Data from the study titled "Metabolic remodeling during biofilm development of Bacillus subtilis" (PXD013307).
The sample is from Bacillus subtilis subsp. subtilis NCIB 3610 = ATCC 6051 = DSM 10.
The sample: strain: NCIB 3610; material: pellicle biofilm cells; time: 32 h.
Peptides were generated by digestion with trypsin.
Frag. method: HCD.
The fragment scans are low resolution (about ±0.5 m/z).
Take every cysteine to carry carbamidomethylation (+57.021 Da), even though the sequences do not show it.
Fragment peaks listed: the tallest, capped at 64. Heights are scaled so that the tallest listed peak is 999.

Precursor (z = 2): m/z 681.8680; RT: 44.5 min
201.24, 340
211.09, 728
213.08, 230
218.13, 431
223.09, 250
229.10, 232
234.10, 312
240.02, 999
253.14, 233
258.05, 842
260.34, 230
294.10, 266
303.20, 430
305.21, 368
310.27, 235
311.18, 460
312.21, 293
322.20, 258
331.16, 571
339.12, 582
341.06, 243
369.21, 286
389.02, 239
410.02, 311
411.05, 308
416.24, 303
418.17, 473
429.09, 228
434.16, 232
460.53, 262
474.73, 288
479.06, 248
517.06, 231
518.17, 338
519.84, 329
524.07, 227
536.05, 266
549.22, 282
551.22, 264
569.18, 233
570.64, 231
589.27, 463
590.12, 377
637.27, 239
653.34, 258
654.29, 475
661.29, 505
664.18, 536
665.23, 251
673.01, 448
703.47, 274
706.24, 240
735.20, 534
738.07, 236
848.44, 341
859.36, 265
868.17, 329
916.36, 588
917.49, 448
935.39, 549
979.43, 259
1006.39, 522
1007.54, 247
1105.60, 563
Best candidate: EQVASLSVMIASK [0.99]
Error: -0.7 ppm | Backbone bonds with an ion: 9 of 12 | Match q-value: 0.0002 | Measured neutral mass: 1361.721 Da | Order not shown by the fragments: E1-Q2, S7-V8, S12-K13
Labelled peaks:
234.10,y2
240.02,b2-H2O
258.05,b2
305.21,y3
339.12,b3-H2O
418.17,y4
549.22,y5
673.01,p-H2O^2
735.20,y7
848.44,y8
935.39,y9
1006.39,y10
1007.54,y10 13C
1105.60,y11